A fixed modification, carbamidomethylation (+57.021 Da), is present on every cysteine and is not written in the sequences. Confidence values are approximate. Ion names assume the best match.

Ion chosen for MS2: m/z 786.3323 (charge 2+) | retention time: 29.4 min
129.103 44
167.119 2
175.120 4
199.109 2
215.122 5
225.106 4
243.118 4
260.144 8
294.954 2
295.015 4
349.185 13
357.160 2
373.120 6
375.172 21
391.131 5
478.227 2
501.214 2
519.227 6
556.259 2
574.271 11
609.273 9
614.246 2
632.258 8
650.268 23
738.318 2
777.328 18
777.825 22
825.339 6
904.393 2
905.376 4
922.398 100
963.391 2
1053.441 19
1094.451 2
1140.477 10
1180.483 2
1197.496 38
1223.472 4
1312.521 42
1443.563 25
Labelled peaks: 175.12 [y1], 243.12 [b2-NH3], 260.14 [b2], 349.19 [y3], 357.16 [b3-H2O], 375.17 [b3], 391.13 [int. MDGS], 478.23 [y4], 501.21 [b5-H2O], 519.23 [b5], 609.27 [y5], 632.26 [b6-H2O], 650.27 [b6], 738.32 [y6], 777.33 [parent-H2O++], 777.83 [parent-NH3++], 825.34 [y7], 904.39 [y8-H2O], 905.38 [y8-NH3], 922.40 [y8], 963.39 [b9], 1053.44 [y9], 1140.48 [y10], 1197.50 [y11], 1223.47 [b11], 1312.52 [y12], 1443.56 [y13]
Hits:
- KMDGSMPSEMESSR, 99%
Precursor mass error: +4.8 ppm | Intensity explained: 82%

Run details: The sample under study is from Homo sapiens. Precursor fragmentation: HCD.